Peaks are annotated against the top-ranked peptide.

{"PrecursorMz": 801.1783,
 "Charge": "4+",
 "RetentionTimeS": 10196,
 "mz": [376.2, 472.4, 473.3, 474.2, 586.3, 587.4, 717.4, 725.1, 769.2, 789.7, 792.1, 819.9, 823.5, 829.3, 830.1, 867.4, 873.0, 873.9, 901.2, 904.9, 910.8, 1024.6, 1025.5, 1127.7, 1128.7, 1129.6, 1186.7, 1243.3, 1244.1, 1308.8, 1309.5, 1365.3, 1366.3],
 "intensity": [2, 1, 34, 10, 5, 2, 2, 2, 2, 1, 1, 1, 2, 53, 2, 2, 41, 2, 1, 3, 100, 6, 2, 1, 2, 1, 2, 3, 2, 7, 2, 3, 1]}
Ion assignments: y1 (376.2), y2 (473.3), y3 (586.3), y4 (717.4), b16^2 (1024.6), b19^2 (1186.7), b20^2 (1243.3), b21^2 (1308.8), b22^2 (1365.3), y2 M+1 (474.2), y3 M+1 (587.4)
Proposed peptide: [TMT6plex]-IC[Carbamidomethyl]EDSSELLDSDALNRPLNIMIPK[TMT6plex]
Posterior probability: 0.90
Formula: C132[13C]8H235N33[15N]2O45S2; Calculated monoisotopic mass: 3200.6827 Da; Matched intensity: 25%; Cleavages seen: 6 of 23; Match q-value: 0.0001; Protein: Transportin-2 (TNPO2, O14787); Location: 153-176; Observed mass: 3200.684 Da; Order not fixed by the main ion series: I1-R16, P17-N19

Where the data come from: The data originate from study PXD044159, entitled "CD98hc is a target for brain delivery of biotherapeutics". Source organism: Homo sapiens. Digestion protease: trypsin. Run on Orbitrap Fusion, fragmented with CID. Low-resolution MS/MS; allow 0.5 m/z on fragment masses.